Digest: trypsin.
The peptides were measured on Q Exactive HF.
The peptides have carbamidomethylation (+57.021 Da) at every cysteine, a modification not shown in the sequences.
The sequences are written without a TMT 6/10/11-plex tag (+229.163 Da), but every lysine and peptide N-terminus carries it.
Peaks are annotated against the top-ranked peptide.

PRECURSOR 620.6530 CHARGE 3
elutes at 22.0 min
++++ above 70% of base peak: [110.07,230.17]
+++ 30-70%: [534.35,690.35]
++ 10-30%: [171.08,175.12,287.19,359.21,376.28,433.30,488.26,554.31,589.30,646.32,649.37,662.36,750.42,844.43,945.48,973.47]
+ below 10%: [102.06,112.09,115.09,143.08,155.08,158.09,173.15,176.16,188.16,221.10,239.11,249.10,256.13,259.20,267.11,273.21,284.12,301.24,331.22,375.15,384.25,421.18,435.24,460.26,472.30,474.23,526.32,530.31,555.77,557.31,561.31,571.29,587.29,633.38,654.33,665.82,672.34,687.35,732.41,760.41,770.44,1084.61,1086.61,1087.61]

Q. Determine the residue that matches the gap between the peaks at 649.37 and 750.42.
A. A gap of 101.05 fits threonine (T), residue mass 101.05.

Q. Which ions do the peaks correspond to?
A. y1+ +K (376.28), y2+ +G (433.30), y3+ +T (534.35), y4+ +D (649.37), y5+ +T (750.42), b1+ +E (359.21), b2+ +E (488.26), b3+ +T (589.30), b4+ +T (690.35), b6+ +PG (844.43), b7+ +E (973.47), b8++ +H (555.77), y5-H2O+ (732.41), y6-H2O++ (435.24), b3-H2O+ (571.29), b4-H2O+ (672.34), a1+ (331.22), a2+ (460.26), a3+ (561.31), a4+ (662.36), a7+ (945.48), internal PG (155.08), internal HT-H2O (221.10), internal HT (239.11), internal EH-H2O (249.10), internal TPG (256.13), internal EH (267.11), internal PGE (284.12), internal TDTG (375.15), internal PGEH (421.18), immonium E (102.06), immonium H (110.07), tag ion (230.17)

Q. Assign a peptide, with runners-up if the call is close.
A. EETTPGEHTDTGK, probability 0.99

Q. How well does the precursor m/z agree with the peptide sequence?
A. The calculated value is m/z 620.6511, and the resulting error is +3.1 ppm.

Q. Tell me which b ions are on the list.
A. b1, b2, b3, b4, b6, b7 and b8.

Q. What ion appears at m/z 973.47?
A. m/z 973.47 is due to b7+, that is, the first 7 residues (EETTPGE), charge 1+.